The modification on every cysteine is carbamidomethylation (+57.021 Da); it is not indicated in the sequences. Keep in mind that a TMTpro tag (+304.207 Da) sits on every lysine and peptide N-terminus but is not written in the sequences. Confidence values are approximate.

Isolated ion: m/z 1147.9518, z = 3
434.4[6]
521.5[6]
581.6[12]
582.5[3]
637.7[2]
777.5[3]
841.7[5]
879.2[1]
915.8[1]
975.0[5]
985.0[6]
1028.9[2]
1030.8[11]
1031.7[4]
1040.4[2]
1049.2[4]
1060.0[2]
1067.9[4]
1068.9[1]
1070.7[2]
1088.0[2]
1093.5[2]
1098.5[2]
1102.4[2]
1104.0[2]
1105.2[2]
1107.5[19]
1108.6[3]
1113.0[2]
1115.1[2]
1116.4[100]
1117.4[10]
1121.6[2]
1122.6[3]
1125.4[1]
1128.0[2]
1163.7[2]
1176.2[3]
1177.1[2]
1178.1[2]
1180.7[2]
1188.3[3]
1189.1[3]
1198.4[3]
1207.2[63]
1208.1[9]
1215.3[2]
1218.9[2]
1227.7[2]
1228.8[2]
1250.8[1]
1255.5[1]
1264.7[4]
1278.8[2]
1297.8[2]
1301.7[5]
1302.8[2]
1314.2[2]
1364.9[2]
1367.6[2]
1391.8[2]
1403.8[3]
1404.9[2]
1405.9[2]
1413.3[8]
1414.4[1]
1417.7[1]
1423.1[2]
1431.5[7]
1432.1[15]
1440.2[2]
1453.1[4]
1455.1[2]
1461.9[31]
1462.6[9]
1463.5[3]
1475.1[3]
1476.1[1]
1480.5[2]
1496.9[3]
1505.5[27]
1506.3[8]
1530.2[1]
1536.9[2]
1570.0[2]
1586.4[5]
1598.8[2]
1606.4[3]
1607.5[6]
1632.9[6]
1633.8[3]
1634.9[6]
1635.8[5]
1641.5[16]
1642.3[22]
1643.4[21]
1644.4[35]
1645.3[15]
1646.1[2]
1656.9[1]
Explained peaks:
581.6  y5
841.7  y7
1180.7  y10
985.0  y17++
1113.0  y19++
434.4  b1
521.5  b2
1030.8  b7
1218.9  b9
1188.3  b19++
1431.5  b23++
582.5  y5 M+1
1031.7  b7 M+1
Peptide call: ESPPTVDSTQQPNPLPLRLPEMEPLVPR (0.90)
PTMs: only the fixed ones; Formula: C146[13C]7H250N38[15N]2O47S; Theoretical neutral mass: 3440.8298 Da; Cleavages seen: 9 of 27; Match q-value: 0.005; Protein match: Pericentriolar material 1 protein (PCM1, Q15154); Position in protein: 1890-1917; Protein's organism: Homo sapiens

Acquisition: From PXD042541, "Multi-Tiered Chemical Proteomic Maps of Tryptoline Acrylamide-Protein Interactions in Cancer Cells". This one is from Homo sapiens. Human cancer cells treated with alkynylated stereoprobes; labelled proteins enriched and analysed by multiplexed chemoproteomic LC-MS/MS on Orbitrap Fusion/Eclipse. Experimental condition: strain: Ramos; material: cells. Digest: trypsin. These are CID spectra. MS2 resolution: low (0.5 m/z tolerance).